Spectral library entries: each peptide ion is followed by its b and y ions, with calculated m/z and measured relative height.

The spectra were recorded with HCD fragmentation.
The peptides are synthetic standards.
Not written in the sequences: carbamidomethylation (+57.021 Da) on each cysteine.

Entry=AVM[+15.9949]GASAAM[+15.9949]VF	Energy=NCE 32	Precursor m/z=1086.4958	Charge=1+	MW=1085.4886
idx|ProductMz|INTENSITY|label
1|166.086|9|y1
2|171.113|19|b2
3|265.155|12|y2
4|318.148|100|b3
5|375.170|84|b4
6|412.190|21|y3
7|446.207|86|b5
8|533.239|52|b6
9|554.264|3|y5
10|604.276|68|b7
11|641.296|7|y6
12|675.313|77|b8
13|712.333|4|y7
14|769.355|1|y8
15|822.348|23|b9
16|916.390|2|y9
17|921.417|2|b10
//

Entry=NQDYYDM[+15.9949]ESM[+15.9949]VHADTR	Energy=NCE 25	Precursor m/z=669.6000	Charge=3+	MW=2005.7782
idx|ProductMz|INTENSITY|label
1|243.109|38|b2
2|276.167|34|y2
3|300.148|1|y5 2+
4|358.136|18|b3
5|391.194|3|y3
6|462.231|4|y4
7|466.716|4|y8 2+
8|521.199|8|b4
9|531.238|5|y9 2+
10|599.290|7|y5
11|604.755|14|y10 2+
12|662.269|47|y11 2+
13|698.358|3|y6
14|743.800|52|y12 2+
15|825.332|43|y13 2+
16|866.317|8|b14 2+
17|882.846|100|y14 2+
18|932.425|3|y8
//

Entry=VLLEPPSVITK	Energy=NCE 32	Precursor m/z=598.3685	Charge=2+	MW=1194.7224
idx|ProductMz|INTENSITY|label
1|147.113|2|y1
2|213.160|45|b2
3|248.160|3|y2
4|322.703|1|y6 2+
5|326.244|13|b3
6|361.245|3|y3
7|371.229|31|y7 2+
8|455.286|4|b4
9|460.313|1|y4
10|547.345|1|y5
11|644.398|10|y6
12|736.424|2|b7
13|741.451|100|y7
14|870.493|13|y8
15|983.577|21|y9
16|1096.661|1|y10
//

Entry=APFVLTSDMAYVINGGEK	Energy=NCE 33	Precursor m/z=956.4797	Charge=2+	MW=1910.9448
idx|ProductMz|INTENSITY|label
1|147.113|10|y1
2|169.097|46|b2
3|316.166|100|b3
4|333.177|6|y3
5|390.198|29|y4
6|415.234|66|b4
7|504.241|57|y5
8|528.318|20|b5
9|617.325|55|y6
10|629.366|7|b6
11|716.394|34|y7
12|831.425|8|b8
13|879.457|35|y8
14|950.494|23|y9
15|962.465|6|b9
16|1081.535|23|y10
17|1196.566|20|b11
18|1283.594|37|y12
19|1384.641|50|y13
20|1497.725|34|y14
21|1596.794|7|y15
//

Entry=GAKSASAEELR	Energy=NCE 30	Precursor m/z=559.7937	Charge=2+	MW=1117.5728
idx|ProductMz|INTENSITY|label
1|129.066|4|b2
2|175.119|9|y1
3|257.161|8|b3
4|288.203|14|y2
5|344.193|13|b4
6|415.230|8|b5
7|417.246|4|y3
8|495.764|44|y9 2+
9|502.262|5|b6
10|531.283|5|y10 2+
11|546.288|6|y4
12|617.325|10|y5
13|702.342|1|b8
14|704.357|32|y6
15|775.394|38|y7
16|831.384|5|b9
17|862.427|100|y8
18|990.521|5|y9
//

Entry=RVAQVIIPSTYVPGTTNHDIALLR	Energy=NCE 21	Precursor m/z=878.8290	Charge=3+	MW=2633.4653
idx|ProductMz|INTENSITY|label
1|175.119|3|y1
2|288.203|1|y2
3|390.758|3|b7 2+
4|401.287|1|y3
5|419.251|2|y7 2+
6|439.285|2|b8 2+
7|472.324|1|y4
8|533.324|4|b10 2+
9|554.341|1|b5
10|577.320|2|y10 2+
11|585.408|3|y5
12|614.856|11|b11 2+
13|654.357|100|y12 2+
14|664.390|16|b12 2+
15|667.425|5|b6
16|700.435|2|y6
17|703.891|8|y13 2+
18|712.917|1|b13 2+
19|780.509|28|b7
20|837.494|2|y7
21|927.989|7|y17 2+
22|951.537|2|y8
23|968.026|2|b18 2+
24|1052.585|2|y9
25|1082.081|1|b20 2+
26|1153.632|1|y10
27|1228.705|10|b11
28|1307.707|52|y12
29|1327.773|27|b12
30|1406.775|2|y13
//

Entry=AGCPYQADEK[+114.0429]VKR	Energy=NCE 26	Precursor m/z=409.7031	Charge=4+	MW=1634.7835
idx|ProductMz|INTENSITY|label
1|129.066|5|b2
2|175.119|7|y1
3|289.096|22|b3
4|303.214|4|y2
5|320.514|1|y7 3+
6|322.714|4|y4 2+
7|386.149|11|b4
8|387.235|14|y5 2+
9|402.282|6|y3
10|444.749|32|y6 2+
11|449.905|15|y10 3+
12|480.267|100|y7 2+
13|503.249|5|y11 3+
14|544.296|18|y8 2+
15|549.213|17|b5
16|625.828|5|y9 2+
17|644.420|3|y4
18|674.354|14|y10 2+
19|677.271|3|b6
20|773.463|2|y5
21|888.490|2|y6
//

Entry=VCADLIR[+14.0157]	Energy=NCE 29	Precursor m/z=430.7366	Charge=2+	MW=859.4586
idx|ProductMz|INTENSITY|label
1|189.135|10|y1
2|260.106|15|b2
3|302.219|6|y2
4|381.202|15|y6 2+
5|415.303|23|y3
6|530.330|32|y4
7|601.367|100|y5
8|761.397|59|y6
//

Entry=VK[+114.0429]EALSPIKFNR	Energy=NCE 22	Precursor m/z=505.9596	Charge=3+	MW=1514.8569
idx|ProductMz|INTENSITY|label
1|282.666|4|y4 2+
2|342.214|14|b2
3|387.735|25|y6 2+
4|420.235|3|b7 2+
5|431.251|14|y7 2+
6|436.230|10|y3
7|471.256|4|b3
8|487.793|4|y8 2+
9|523.311|17|y9 2+
10|564.325|20|y4
11|587.833|100|y10 2+
12|655.377|7|b5
13|708.902|34|y11 2+
14|742.409|12|b6
15|774.462|11|y6
16|952.546|5|b8
//